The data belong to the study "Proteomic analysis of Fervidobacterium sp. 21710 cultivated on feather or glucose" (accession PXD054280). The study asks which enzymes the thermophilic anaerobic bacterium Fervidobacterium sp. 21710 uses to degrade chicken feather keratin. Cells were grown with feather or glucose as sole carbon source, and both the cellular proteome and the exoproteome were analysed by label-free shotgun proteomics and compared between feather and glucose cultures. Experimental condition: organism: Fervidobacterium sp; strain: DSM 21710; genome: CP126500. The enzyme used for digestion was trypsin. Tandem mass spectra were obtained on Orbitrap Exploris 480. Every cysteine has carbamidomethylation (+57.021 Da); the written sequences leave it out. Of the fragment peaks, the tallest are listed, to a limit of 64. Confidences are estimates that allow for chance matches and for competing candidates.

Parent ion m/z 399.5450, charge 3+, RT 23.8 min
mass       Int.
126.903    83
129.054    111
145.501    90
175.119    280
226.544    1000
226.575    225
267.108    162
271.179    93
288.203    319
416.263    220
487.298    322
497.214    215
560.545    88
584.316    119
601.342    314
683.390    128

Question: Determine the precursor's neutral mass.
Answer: The calculation (m/z − 1.00728) × 3 returns 1195.613 Da.

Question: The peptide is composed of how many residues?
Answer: A total of 10 residues.

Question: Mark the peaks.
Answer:
- y1, 175.119
- y2, 288.203
- y3, 416.263
- y4, 487.298
- y5, 601.342
- b4, 497.214
- y2-NH3, 271.179
- y5-NH3, 584.316
- y6-NH3, 683.390
- internal EH, 267.108

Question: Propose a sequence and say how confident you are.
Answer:
* MEHVVNAQLR | 99%

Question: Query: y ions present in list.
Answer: y1, y2, y3, y4 and y5.

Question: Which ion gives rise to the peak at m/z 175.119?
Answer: m/z: 175.119 | Ion: y1 | Description: the last residue (R), charge 1+